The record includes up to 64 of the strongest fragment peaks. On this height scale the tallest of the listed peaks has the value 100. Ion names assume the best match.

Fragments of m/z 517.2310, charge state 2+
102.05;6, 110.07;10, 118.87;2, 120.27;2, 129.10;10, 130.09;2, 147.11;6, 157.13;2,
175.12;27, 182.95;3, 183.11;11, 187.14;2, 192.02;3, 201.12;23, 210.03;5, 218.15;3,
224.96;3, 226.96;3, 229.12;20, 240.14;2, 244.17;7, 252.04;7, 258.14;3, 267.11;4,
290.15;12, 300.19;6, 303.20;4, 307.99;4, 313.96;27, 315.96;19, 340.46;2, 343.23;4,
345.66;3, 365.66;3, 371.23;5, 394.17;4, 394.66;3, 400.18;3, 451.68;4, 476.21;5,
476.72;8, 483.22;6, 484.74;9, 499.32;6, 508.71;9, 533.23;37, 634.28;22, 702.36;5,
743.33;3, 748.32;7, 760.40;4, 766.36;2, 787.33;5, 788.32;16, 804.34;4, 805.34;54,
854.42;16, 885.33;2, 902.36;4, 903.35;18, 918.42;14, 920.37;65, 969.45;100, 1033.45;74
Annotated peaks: imm(E) = 102.05; y1 = 175.12; a2 = 201.12; b2 = 229.12; a3 = 258.14; y2 = 290.15; y7-H2O(2+) = 365.66; y8-H2O(2+) = 394.17; y8-NH3(2+) = 394.66; b4 = 400.18; y9-H2O(2+) = 451.68; y4 = 476.21; b5-H2O = 483.22; p-NH3(2+) = 508.71; y5 = 533.23; y6 = 634.28; y7 = 748.32; y8-H2O = 787.33; y8-NH3 = 788.32; y8 = 805.34; y9-H2O = 902.36; y9-NH3 = 903.35; y9 = 920.37; p = 1033.45
Likeliest peptide: IDGNTGGEDR
Probability correct: 99%
Other possibilities: none
Modifications: none | Elemental formula: C39H64N14O19 | Calculated mass: 1032.4472 Da | Share of listed intensity explained: 56% | Precursor neutral mass: 1032.447 Da | Residues the ladder does not order: G7-E8

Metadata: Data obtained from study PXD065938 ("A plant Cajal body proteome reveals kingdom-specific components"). Sampled organism(s): Nicotiana benthamiana. Sample conditions: material: leaf nuclear fractions and isolated Cajal bodies; extract: fluorescence-activated sorted nuclei and particles, crosslink reversed; method: label-free, Orbitrap Exploris 480, top20 HCD; pooled peak list. The digestion used trypsin. Note that fragments of known charge are reported as if singly charged.